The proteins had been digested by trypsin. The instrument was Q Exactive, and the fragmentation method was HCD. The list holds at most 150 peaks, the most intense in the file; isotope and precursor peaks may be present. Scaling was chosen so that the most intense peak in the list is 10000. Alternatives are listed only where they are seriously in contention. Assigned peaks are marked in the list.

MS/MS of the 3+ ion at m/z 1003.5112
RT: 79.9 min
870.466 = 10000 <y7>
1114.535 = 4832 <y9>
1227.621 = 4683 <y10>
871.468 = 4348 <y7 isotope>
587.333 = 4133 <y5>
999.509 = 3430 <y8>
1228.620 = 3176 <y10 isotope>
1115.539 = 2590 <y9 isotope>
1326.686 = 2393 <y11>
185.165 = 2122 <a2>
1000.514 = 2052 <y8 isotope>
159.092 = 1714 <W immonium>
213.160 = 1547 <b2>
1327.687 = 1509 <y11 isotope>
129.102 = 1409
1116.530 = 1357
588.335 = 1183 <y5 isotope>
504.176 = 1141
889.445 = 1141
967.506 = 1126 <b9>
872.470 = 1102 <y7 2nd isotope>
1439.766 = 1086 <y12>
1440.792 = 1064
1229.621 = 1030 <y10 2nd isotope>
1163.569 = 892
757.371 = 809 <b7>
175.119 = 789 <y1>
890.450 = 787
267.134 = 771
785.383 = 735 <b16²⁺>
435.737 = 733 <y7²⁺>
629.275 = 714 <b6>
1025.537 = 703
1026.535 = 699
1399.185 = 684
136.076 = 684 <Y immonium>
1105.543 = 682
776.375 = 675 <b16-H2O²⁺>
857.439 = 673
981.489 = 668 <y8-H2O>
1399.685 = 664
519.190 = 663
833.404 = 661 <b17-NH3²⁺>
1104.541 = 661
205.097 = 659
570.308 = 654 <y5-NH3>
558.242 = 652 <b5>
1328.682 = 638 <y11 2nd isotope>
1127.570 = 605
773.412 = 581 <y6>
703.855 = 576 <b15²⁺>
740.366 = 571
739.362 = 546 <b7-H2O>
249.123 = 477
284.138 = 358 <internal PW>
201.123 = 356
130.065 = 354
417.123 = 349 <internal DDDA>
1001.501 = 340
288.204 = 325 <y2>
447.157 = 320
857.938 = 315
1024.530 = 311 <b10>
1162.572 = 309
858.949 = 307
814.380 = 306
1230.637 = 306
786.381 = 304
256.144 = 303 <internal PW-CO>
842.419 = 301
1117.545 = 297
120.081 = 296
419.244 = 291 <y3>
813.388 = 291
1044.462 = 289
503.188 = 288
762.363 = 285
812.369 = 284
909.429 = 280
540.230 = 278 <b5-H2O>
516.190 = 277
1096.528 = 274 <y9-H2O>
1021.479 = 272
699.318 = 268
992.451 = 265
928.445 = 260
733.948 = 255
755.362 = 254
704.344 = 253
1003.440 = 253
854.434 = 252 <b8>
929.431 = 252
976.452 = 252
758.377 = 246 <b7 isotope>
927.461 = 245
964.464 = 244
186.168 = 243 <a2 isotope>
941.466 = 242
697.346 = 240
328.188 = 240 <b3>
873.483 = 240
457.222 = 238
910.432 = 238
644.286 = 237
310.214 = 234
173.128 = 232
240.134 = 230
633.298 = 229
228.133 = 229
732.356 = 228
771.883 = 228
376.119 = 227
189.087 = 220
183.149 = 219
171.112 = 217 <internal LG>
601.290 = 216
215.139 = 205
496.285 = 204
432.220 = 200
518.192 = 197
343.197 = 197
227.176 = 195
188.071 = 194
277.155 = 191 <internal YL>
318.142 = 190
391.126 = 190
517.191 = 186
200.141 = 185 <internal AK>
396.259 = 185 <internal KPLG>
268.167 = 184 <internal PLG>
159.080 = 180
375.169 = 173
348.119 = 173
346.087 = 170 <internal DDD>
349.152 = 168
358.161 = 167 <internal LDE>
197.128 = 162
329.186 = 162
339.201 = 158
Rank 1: IVDDDAKPLGPGGNGYLVLDEPWPAMLR, probability 0.99
Modified residues: none; Elemental formula: C136H210N34O41S; Mass error: +0.1 ppm; Explained intensity: 68%; Bond coverage: 20 of 27; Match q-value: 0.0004